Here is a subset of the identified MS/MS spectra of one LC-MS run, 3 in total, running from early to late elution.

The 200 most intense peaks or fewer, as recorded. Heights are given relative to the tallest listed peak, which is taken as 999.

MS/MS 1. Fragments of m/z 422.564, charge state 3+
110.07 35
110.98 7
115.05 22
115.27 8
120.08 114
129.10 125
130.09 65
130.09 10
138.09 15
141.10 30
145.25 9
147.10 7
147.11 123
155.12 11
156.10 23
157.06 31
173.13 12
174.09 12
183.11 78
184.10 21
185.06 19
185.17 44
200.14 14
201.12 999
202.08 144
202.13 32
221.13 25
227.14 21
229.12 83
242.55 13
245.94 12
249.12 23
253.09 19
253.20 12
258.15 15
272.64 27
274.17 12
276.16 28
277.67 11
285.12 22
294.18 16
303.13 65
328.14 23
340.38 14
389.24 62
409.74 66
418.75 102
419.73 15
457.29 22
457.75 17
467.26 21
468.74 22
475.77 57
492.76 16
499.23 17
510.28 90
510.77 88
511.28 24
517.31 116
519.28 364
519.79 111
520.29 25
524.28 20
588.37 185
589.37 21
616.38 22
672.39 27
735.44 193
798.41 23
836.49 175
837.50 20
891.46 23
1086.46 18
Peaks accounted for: 120.08 -> immonium F | 129.10 -> y(1)-18 | 130.09 -> y(1)-17 | 147.11 -> y(1) | 174.09 -> internal-SN-28 | 200.14 -> internal-AK | 201.12 -> a(2) | 202.08 -> internal-SN | 202.13 -> a(2) M+1 | 221.13 -> internal-TF-28 | 229.12 -> b(2) | 249.12 -> internal-TF | 258.15 -> y(2)-18 | 276.16 -> y(2) | 285.12 -> internal-SNT-18 | 303.13 -> internal-SNT | 389.24 -> y(3) | 409.74 -> y(7)-18^2+ | 418.75 -> y(7)^2+ | 467.26 -> y(8)-17^2+ | 475.77 -> y(8)^2+ | 510.28 -> y(9)-18^2+ | 510.77 -> y(9)-18^2+ M+1 | 511.28 -> y(9)-18^2+ M+2 | 519.28 -> y(9)^2+ | 519.79 -> y(9)^2+ M+1 | 520.29 -> y(9)^2+ M+2 | 588.37 -> y(5) | 589.37 -> y(5) M+1 | 735.44 -> y(6) | 836.49 -> y(7)
Candidates, best first:
1. DLSNTFAKLEK (confidence 0.99)
Formula: C56H92N14O19 | Protein's organism: Homo sapiens | Observed mass: 1264.670 Da

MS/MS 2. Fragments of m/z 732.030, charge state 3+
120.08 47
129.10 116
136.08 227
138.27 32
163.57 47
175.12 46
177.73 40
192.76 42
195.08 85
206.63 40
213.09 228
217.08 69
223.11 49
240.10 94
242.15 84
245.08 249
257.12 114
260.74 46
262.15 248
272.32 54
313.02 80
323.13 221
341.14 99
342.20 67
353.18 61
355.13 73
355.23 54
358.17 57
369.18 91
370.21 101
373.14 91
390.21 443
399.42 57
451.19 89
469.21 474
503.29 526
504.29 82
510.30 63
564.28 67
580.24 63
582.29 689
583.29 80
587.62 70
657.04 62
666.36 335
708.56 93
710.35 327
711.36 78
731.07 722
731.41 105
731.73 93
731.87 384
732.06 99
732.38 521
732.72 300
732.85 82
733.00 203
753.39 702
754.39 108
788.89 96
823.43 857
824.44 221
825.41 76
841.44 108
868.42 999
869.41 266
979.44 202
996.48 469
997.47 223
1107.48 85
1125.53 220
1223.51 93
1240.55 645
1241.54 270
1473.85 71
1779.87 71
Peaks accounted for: 136.08 -> immonium Y | 175.12 -> y(1) | 213.09 -> b(2)-18 | 217.08 -> internal-DE-28 | 242.15 -> internal-QL | 245.08 -> internal-DE | 257.12 -> internal-QQ | 262.15 -> y(2) | 341.14 -> b(3)-18 | 342.20 -> internal-LID | 355.13 -> internal-DEQ-18 | 370.21 -> internal-QQL | 373.14 -> internal-DEQ | 390.21 -> y(3) | 469.21 -> b(4)-18 | 503.29 -> y(4) | 504.29 -> y(4) M+1 | 582.29 -> b(5)-18 | 583.29 -> b(5)-18 M+1 | 666.36 -> y(5) | 710.35 -> b(6)-18 | 753.39 -> y(6) | 754.39 -> y(6) M+1 | 788.89 -> y(13)-18^2+ | 823.43 -> b(7)-18 | 824.44 -> b(7)-18 M+1 | 841.44 -> b(7) | 868.42 -> y(7) | 979.44 -> y(8)-17 | 996.48 -> y(8) | 1125.53 -> y(9) | 1223.51 -> y(10)-17 | 1240.55 -> y(10)
Candidates, best first:
1. (+42.01)-TSQQLQLIDEQDSYIQSR (confidence 0.99)
Formula: C92H148N26O36 | Protein's organism: Homo sapiens | Observed mass: 2193.068 Da

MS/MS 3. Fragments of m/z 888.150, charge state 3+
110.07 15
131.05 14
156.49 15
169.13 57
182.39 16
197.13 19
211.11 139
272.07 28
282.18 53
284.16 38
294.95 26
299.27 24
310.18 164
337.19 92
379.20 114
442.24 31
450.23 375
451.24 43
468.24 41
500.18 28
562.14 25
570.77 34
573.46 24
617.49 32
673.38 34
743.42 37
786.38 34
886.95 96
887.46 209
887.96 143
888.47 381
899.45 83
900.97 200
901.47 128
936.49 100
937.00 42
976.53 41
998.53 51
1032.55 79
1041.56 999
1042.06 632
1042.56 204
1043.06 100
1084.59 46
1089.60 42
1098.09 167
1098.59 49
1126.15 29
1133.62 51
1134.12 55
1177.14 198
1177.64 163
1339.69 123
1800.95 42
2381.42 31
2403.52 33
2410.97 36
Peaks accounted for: 110.07 -> immonium H | 169.13 -> internal-PV-28 | 197.13 -> internal-PV | 211.11 -> b(2) | 282.18 -> a(3) | 284.16 -> internal-PVS | 310.18 -> b(3) | 379.20 -> b(4)-18 | 442.24 -> y(4) | 450.23 -> y(9)^2+ | 468.24 -> b(5) | 786.38 -> y(8) | 899.45 -> y(9) | 900.97 -> y(19)^2+ | 901.47 -> y(19)^2+ M+1 | 936.49 -> y(20)^2+ | 998.53 -> y(10) | 1032.55 -> y(22)-18^2+ | 1041.56 -> y(22)^2+ | 1042.06 -> y(22)^2+ M+1 | 1042.56 -> y(22)^2+ M+2 | 1043.06 -> y(22)^2+ M+3 | 1089.60 -> y(23)-17^2+ | 1098.09 -> y(23)^2+ | 1098.59 -> y(23)^2+ M+1 | 1133.62 -> y(24)^2+ | 1134.12 -> y(24)^2+ M+1 | 1177.14 -> y(25)^2+ | 1177.64 -> y(25)^2+ M+1 | 1339.69 -> y(15) | 1800.95 -> y(19)
Candidates, best first:
1. (+42.01)-APVSALPLAPNHLGGGAVVLGAESHASK (confidence 0.90)
Formula: C118H192N34O36 | Protein's organism: Homo sapiens | Observed mass: 2661.428 Da

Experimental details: The sample comes from Homo sapiens. Digestion was done with trypsin. Acquired with HCD fragmentation.